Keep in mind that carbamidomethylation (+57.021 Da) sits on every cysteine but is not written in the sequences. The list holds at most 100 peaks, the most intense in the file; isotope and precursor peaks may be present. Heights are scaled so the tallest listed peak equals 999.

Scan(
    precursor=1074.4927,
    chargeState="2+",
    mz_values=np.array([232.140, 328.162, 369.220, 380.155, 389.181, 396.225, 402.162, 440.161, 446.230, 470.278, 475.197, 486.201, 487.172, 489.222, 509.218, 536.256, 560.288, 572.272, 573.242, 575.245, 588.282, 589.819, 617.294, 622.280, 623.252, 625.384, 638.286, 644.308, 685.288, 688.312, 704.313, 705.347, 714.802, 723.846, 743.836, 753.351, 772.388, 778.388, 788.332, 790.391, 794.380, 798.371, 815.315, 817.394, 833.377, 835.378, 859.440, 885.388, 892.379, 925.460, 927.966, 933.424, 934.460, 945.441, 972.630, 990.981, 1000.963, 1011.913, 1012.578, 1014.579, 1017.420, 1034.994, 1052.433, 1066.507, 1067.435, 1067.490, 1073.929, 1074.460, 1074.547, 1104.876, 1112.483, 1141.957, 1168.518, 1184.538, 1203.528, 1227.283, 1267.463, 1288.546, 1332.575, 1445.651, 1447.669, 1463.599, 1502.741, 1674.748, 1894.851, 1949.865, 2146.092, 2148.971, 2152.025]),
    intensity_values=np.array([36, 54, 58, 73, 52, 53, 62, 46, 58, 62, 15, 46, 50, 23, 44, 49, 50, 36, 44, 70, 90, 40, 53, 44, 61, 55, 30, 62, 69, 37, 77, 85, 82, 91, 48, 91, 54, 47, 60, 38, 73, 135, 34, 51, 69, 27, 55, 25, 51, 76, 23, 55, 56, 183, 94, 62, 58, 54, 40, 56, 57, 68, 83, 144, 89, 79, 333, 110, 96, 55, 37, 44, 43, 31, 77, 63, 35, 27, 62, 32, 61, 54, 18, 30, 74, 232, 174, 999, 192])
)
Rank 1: AQQM[Oxidation]LDLEEQLEEEEAAR (confident)
PTMs: oxidation on M4 | Molecular formula: C87H142N24O37S | Calculated monoisotopic mass: 2146.9688 Da | Matched intensity: 14% | Backbone bonds with an ion: 9 of 17 | Protein match: Myosin-11 (Myh11, O08638) | Location: 949-966 | Measured neutral mass: 2146.971 Da | Cleavage: one end was not made by the enzyme
Labelled peaks: b3 328.16, y4 446.23, b4 475.20, b5 588.28, b6-18 685.29, y6 704.31, b7-18 798.37, y7 833.38, b8 945.44, b10-18 1184.54, y10 1203.53, y11 1332.58, y12 1445.65

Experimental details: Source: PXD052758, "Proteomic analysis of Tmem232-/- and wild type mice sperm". This one is from Mus musculus. The proteins had been digested by trypsin. Which instrument? timsTOF Pro. Peaks come from MaxQuant's processed lists, in which most multiply charged fragments are given as 1+.